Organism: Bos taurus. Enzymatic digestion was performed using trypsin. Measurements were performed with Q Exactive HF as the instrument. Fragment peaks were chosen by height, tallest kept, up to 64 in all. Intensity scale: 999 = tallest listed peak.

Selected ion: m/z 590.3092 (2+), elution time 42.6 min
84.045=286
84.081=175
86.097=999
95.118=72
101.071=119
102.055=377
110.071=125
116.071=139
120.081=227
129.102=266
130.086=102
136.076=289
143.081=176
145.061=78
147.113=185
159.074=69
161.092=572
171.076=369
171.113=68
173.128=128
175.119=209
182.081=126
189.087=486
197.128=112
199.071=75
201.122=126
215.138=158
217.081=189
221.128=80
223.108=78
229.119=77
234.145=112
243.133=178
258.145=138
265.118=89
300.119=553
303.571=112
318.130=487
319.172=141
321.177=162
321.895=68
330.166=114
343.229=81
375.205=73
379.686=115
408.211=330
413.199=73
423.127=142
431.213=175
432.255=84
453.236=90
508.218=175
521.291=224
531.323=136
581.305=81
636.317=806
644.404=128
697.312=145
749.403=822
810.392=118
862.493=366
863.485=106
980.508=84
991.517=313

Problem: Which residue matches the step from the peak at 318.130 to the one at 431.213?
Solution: Gap: 113.083 | Match: leucine or isoleucine (L/I) | Residue mass: 113.084

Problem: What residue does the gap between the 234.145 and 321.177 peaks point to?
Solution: Delta = 87.032; match: serine (S) (residue mass 87.032).

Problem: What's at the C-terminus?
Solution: The residue is lysine (K).

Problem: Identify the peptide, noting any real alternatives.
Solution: TSELIDISSSK
Certainty: 99%
Next best: nothing close

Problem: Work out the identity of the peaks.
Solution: Imm-E-18 (84.045), Imm-K-17 (84.081), Imm-L/I (86.097), Imm-E (102.055), y1-18 (129.102), y1-17 (130.086), y1 (147.113), a2 (161.092), b2-18 (171.076), int IS-28 (173.128), b2 (189.087), int SE-18 (199.071), int IS (201.122), int EL-28 (215.138), int SE (217.081), int ID (229.119), y2 (234.145), int EL (243.133), b3-18 (300.119), b3 (318.130), y3 (321.177), int SEL (330.166), y7^2 (375.205), y4 (408.211), b4-18 (413.199), b4 (431.213), y5 (521.291), p-18^2 (581.305), y6 (636.317), y7 (749.403), y8 (862.493), y9 (991.517)

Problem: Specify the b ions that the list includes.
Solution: b2, b3 and b4.

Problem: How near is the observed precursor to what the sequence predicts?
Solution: The calculated value is m/z 590.3088, and the resulting error is +0.7 ppm.

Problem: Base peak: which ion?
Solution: m/z: 86.097 | Ion: Imm-L/I | Description: the immonium ion of leucine or isoleucine